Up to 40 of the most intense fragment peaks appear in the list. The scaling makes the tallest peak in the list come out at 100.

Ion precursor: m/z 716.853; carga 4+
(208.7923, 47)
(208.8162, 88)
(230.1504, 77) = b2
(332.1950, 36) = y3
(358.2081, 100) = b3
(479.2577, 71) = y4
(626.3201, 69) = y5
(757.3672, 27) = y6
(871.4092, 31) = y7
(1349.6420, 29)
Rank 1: TKQPEVIDAREEAPAAASENMFFGQK, high, 90%
Modified residues: none
Formula: C124H194N34O42S
Monoisotopic mass: 2863.3811 Da
Explained intensity: 71%
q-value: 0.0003
Residues whose order the peaks leave open: T1-K2, P4-E19, G24-K26

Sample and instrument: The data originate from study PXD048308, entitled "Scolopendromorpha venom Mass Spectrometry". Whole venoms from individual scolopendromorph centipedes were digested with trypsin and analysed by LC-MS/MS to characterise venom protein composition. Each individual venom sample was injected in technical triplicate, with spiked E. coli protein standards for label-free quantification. The sample: organism: Hemiscolopendra marginata; material: whole venom; extract: tryptic digest with spiked E. coli protein standards. Digestion of the proteins employed trypsin. MS used: Q Exactive HF.